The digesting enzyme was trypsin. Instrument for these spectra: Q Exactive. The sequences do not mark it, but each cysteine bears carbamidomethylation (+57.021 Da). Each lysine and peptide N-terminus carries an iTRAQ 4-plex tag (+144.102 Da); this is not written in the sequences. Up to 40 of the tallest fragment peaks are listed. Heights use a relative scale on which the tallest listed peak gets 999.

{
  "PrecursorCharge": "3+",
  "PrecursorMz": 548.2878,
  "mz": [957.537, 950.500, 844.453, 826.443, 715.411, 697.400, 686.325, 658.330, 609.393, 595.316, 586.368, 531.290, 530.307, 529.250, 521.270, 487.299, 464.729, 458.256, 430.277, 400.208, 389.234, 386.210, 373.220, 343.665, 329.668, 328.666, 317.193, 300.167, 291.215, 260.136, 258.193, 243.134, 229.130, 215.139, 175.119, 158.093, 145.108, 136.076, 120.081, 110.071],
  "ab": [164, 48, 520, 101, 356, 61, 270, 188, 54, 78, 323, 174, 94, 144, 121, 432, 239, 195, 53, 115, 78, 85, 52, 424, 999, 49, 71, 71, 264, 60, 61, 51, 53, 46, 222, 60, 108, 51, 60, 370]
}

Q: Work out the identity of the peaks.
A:
175.12	y1 +R
317.19	y3 +AA
430.28	y4 +L
487.30	y5 +G
586.37	y6 +V
715.41	y7 +E
844.45	y8 +E
957.54	y9 +L
258.19	b1 +I
389.23	b2 +M
686.33	b4 +CH
343.67	b4++
400.21	b5++ +L
464.73	b6++ +E
529.25	b7++ +E
158.09	y1-NH3
229.13	y2-NH3
300.17	y3-NH3
697.40	y7-H2O
826.44	y8-H2O
521.27	a3
658.33	a4
215.14	internal LE-CO
243.13	internal LE
110.07	imm(H)
145.11	whole tag

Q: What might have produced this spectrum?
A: IMCHLEEVGLAAR
Est. probability: 99%
Alternative assignments: none close

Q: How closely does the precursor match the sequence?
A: theoretical_mz=548.2890; error=-2.2 ppm.

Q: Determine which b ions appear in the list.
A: b1, b2, b4, b5, b6 and b7.

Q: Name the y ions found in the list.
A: y1, y3, y4, y5, y6, y7, y8 and y9.

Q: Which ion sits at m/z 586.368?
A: Ion y6 is the peak at m/z 586.368: the last 6 residues (VGLAAR), charge 1+.